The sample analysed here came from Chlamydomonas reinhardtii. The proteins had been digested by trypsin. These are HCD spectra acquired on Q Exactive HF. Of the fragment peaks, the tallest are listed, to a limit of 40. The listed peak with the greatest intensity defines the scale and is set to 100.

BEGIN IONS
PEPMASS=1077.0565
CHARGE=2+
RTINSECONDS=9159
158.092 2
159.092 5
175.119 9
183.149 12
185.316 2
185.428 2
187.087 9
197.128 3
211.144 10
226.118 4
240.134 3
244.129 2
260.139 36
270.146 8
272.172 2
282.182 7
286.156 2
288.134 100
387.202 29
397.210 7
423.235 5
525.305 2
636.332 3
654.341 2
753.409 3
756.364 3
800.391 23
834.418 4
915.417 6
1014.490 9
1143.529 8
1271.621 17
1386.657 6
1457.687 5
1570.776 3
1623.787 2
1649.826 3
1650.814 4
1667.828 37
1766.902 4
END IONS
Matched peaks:
175.12	y1 +R
423.24	y3 +TF
800.39	y6 +FTE
915.42	y7 +D
1014.49	y8 +V
1143.53	y9 +E
1271.62	y10 +K
1386.66	y11 +D
1457.69	y12 +A
1570.78	y13 +L
1667.83	y14 +P
834.42	y14++
1766.90	y15 +V
288.13	b2 +TW
387.20	b3 +V
158.09	y1-NH3
1649.83	y14-H2O
1650.81	y14-NH3
260.14	a2
183.15	int. PL-CO
197.13	int. VP
211.14	int. PL
244.13	int. DK
282.18	int. PLA
286.16	int. WV
397.21	int. PLAD
525.31	int. PLADK
654.34	int. PLADKE
159.09	W immonium
Likeliest peptide: TWVVPLADKEVDFTETFR (0.99)
Modified residues: none; Calculated monoisotopic mass: 2152.0841 Da; Precursor error: +6.7 ppm; Share of listed intensity explained: 90%; Bond coverage: 13 of 17; Measured neutral mass: 2152.098 Da; Residues the ladder does not order: T1-W2, F13-E15, T16-F17